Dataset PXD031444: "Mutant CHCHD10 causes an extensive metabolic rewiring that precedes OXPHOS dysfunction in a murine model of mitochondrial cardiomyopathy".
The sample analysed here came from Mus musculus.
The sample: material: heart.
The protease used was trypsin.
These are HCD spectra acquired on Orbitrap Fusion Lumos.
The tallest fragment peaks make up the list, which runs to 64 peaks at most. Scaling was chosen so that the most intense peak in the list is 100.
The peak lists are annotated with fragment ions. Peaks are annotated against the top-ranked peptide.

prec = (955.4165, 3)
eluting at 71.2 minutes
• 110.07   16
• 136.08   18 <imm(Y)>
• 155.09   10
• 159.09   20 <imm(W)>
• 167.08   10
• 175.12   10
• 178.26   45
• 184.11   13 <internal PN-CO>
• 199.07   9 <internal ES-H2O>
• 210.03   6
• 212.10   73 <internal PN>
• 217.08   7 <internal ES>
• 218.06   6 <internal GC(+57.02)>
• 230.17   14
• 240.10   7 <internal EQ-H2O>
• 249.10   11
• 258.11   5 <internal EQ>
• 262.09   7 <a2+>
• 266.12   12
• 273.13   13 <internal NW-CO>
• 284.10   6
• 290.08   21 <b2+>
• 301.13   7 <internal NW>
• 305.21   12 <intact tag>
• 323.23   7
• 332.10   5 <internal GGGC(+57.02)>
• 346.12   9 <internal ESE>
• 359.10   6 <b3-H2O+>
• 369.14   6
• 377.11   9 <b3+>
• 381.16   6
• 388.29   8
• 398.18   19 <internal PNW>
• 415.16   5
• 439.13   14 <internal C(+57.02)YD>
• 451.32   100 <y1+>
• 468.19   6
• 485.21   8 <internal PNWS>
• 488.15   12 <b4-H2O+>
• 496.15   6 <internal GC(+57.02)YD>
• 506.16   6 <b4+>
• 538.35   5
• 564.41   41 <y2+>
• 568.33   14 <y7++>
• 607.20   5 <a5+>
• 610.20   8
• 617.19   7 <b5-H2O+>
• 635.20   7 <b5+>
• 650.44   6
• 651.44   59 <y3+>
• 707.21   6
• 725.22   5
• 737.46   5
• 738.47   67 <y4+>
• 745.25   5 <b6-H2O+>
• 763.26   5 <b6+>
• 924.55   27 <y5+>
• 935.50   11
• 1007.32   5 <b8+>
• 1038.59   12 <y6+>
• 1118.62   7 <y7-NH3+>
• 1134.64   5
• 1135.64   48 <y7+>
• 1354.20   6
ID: C(+57.02)ESEEQEDGGGC(+57.02)YDIPNWSSLK(+304.21)
Reliability: near certain, 99%
Modifications: carbamidomethylation on C1, carbamidomethylation on C12 and a TMTpro tag on K22; Elemental formula: C113[13C]7H179N29[15N]2O46S2; Precursor mass error: +1.4 ppm; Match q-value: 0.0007; Protein's organism: Mus musculus; Observed mass: 2863.228 Da; Residues whose order the peaks leave open: C1-E2, E7-D8, G9-I15